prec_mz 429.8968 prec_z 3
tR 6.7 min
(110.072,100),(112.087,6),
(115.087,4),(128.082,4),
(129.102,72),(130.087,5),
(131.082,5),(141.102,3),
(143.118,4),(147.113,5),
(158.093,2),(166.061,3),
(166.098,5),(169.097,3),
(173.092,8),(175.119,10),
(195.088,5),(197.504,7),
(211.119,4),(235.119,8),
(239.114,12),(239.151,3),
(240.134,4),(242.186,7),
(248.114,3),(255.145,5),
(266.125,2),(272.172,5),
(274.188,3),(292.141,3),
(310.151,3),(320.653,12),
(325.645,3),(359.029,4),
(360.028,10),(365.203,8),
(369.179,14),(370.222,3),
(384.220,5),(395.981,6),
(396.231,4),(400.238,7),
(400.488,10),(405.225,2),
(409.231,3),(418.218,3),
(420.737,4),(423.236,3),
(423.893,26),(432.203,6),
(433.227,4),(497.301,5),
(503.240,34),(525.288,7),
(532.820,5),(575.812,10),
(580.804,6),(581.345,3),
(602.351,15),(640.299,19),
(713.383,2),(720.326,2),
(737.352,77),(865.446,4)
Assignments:
mz,ion
175.119,y1 +R
272.172,y2 +P
432.203,y3 +C[Carbamidomethyl]
503.240,y4 +A
640.299,y5 +H
320.653,y5++
737.352,y6 +P
369.179,y6++
865.446,y7 +K
433.227,y7++
525.288,y9++ +AL
575.812,y10++ +T
239.114,b2 +HT
310.151,b3 +A
423.236,b4 +L
158.093,y1-NH3
255.145,y2-NH3
720.326,y6-NH3
292.141,b3-H2O
405.225,b4-H2O
384.220,b7-H2O++
211.119,a2
423.893,precursor-H2O+++
173.092,internal TA
235.119,internal PH
242.186,internal LK
110.072,imm. H
112.087,imm. R-NH3
Peptide call: HTALKPHAC[Carbamidomethyl]PR (high)
PTMs: carbamidomethylation on C9
Chemical formula: C55H90N20O14S
Bond coverage: 10 of 10
Source protein: Flt3-interacting zinc finger protein 1 (FIZ1, Q96SL8)
Measured neutral mass: 1286.669 Da
Order not shown by the fragments: none

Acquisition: In terms of species, the sample is from Homo sapiens. Recorded for this sample: strain: HEK293; material: cells; fraction: 03. For digestion, trypsin was used. The peptide ions were fragmented by HCD.